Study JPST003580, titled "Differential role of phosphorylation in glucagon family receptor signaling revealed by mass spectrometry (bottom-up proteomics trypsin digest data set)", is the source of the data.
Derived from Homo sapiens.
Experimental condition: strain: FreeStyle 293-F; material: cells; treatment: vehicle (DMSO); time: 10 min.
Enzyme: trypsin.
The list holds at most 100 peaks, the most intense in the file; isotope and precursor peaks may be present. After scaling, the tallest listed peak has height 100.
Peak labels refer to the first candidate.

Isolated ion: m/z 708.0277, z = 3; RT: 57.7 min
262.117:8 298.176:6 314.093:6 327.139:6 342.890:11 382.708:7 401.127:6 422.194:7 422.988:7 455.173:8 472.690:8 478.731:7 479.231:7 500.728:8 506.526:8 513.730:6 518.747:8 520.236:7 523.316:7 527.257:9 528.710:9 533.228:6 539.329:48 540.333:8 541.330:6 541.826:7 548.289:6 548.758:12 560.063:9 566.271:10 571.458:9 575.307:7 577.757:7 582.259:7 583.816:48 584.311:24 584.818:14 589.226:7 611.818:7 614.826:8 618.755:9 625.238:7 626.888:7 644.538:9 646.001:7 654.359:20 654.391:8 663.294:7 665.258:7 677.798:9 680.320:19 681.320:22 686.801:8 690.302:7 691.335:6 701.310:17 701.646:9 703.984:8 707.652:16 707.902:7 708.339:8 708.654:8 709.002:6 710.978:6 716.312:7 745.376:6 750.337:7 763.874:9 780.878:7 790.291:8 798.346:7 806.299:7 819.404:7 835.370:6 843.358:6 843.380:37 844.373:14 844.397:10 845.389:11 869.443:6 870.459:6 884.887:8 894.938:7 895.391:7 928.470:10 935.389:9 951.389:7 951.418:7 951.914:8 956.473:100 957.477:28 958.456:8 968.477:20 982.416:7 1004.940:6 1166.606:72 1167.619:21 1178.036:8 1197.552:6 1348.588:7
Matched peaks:
* 539.329 = y5
* 654.359 = y6
* 869.443 = y8
* 583.816 = y11^2
* 566.271 = b4
* 680.320 = b5
* 843.380 = b6
* 422.194 = b6^2
* 956.473 = b7
* 478.731 = b7^2
* 527.257 = b8^2
* 1166.606 = b9
* 382.708 = y7-H2O^2
* 575.307 = y11-NH3^2
* 663.294 = b5-NH3
* 518.747 = b8-NH3^2
* 928.470 = a7
* 298.176 = int(PLS)
* 479.231 = b7^2+i
* 540.333 = y5+i
* 957.477 = b7+i
* 1167.619 = b9+i
Best match: RDFFNYLPLSSQDPAPVR
Certainty: very high, 99%
PTMs: none
Formula: C97H144N26O28
Calculated monoisotopic mass: 2121.0643 Da
Mass error: -1.4 ppm
Share of listed intensity explained: 43%
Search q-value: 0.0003
Protein: Propionyl-CoA carboxylase beta chain, mitochondrial (PCCB, P05166)
Protein's organism: Homo sapiens
Neutral mass: 2121.061 Da
Peptide ends: one end was not made by the enzyme
Residues the ladder does not order: R1-F4, S11-Q12, P14-R18